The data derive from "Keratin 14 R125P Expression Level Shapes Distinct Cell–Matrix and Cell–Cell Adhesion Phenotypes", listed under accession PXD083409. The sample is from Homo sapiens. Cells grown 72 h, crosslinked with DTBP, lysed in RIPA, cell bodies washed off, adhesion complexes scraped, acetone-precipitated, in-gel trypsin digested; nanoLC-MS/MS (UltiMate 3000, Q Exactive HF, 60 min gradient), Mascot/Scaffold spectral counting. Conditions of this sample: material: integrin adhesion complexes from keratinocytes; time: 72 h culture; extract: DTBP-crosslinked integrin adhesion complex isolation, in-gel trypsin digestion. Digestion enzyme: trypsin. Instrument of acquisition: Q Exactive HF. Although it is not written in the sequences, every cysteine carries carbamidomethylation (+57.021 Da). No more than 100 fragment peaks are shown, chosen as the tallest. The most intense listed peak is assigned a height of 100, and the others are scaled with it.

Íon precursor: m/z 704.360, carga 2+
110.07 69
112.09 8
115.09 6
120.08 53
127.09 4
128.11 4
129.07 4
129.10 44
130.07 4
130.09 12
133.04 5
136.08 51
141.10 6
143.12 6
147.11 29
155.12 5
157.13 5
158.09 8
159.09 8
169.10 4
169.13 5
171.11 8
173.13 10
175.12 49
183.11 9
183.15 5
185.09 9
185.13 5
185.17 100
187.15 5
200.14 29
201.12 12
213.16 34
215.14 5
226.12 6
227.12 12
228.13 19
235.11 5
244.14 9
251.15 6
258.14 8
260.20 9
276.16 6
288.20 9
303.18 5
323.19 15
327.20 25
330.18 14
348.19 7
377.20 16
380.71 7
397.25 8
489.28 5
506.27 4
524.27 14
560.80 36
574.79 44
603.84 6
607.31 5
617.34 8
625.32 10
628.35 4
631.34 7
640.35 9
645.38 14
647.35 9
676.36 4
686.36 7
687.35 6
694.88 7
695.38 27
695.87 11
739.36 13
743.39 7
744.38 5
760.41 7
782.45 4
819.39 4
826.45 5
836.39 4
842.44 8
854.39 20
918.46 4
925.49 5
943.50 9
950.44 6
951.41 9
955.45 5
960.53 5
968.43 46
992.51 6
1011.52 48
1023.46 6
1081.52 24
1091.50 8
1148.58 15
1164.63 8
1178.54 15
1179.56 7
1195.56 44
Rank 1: VINLNDNTFTEK, near certain, 99%
Formula: C61H98N16O22
Explained intensity: 38%
Bonds covered: 10 of 11
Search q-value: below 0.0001
Observed mass: 1406.705 Da
Order not shown by the fragments: V1-I2
Peak identities: 147.11 y1, 276.16 y2, 377.20 y3, 524.27 y4, 625.32 y5, 739.36 y6, 854.39 y7, 968.43 y8, 1081.52 y9, 1195.56 y10, 213.16 b2, 327.20 b3, 129.10 y1-H2O, 130.09 y1-NH3, 258.14 y2-H2O, 506.27 y4-H2O, 607.31 y5-H2O, 836.39 y7-H2O, 951.41 y8-NH3, 1178.54 y10-NH3, 185.17 a2, 120.08 imm F